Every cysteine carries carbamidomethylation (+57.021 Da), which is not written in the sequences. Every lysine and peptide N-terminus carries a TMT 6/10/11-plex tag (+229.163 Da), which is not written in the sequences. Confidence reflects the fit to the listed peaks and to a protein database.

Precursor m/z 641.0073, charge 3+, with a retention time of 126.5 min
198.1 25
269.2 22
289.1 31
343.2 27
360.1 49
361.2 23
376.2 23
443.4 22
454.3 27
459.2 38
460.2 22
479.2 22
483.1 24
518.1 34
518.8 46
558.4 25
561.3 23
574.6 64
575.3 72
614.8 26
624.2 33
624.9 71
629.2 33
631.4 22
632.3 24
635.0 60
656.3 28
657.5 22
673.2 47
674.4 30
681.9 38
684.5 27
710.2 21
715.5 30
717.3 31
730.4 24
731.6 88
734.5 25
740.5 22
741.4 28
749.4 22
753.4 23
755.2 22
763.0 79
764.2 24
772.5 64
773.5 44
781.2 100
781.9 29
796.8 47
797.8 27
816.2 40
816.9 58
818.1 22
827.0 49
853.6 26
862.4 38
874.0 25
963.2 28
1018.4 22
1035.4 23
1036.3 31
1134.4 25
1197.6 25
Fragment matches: 781.2 -> b13^2, 731.6 -> b12^2, 574.6 -> b9^2, 772.5 -> y7, 635.0 -> prec-H2O^3, 360.1 -> y3, 673.2 -> y6, 816.2 -> b14^2, 459.2 -> y4, 681.9 -> b11^2, 518.1 -> b8^2, 624.2 -> b10^2, 289.1 -> y2, 715.5 -> y13^2, 343.2 -> y3-NH3, 558.4 -> y5, 1035.4 -> b8, 443.4 -> y8^2, 479.2 -> y9^2
ID: GFGTDEQAIVDVVANR via the M+1 peak
Posterior probability: 90%
Not ruled out: DNDSGGSRPPLLPPGGR, probability 5%
More than one peptide fits the precursor and some of the fragments.
Molecular formula: C80[13C]4H135N22[15N]O28 | Residues whose order the peaks leave open: G1-G3, T4-Q7, N15-R16

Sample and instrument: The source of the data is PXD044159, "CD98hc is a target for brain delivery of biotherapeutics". The sample was taken from Homo sapiens. The protease used was trypsin. Which instrument and fragmentation? Orbitrap Fusion and CID. Fragment tolerance: 0.5 m/z.